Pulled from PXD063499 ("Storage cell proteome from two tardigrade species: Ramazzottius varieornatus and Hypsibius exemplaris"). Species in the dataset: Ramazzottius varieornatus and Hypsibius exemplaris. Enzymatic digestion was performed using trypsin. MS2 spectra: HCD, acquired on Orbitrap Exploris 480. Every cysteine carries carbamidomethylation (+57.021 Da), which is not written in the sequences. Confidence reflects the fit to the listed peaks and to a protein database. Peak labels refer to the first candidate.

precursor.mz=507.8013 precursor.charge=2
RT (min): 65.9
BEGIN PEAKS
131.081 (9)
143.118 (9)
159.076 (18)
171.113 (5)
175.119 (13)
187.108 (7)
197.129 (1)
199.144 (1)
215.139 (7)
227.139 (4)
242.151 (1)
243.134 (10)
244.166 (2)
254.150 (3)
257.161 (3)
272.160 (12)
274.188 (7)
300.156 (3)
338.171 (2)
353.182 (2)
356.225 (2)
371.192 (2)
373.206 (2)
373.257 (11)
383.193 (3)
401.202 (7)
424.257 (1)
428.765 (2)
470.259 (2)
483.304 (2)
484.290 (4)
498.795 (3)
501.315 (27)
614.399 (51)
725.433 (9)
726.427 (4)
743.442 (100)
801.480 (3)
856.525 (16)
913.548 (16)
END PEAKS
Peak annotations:
175.12 y1
274.19 y2
373.26 y3
501.32 y4
614.40 y5
743.44 y6
856.53 y7
428.77 y7++
913.55 y8
159.08 b2
272.16 b3
401.20 b4
257.16 y2-NH3
483.30 y4-H2O
484.29 y4-NH3
725.43 y6-H2O
254.15 b3-H2O
383.19 b4-H2O
131.08 a2
244.17 a3
373.21 a4
498.80 prec-H2O++
143.12 int. GI-CO
171.11 int. GI
199.14 int. VV
215.14 int. IE-CO
242.15 int. LQ
243.13 int. IE
300.16 int. GIE
353.18 int. ELQ-H2O
371.19 int. ELQ
470.26 int. ELQV
Peptide candidates:
1) TGIELQVVR 0.99
Molecular formula: C44H79N13O14
Explained intensity: 94%
Backbone bonds with an ion: 8 of 8
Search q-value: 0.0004
Measured neutral mass: 1013.588 Da
Residues whose order the peaks leave open: none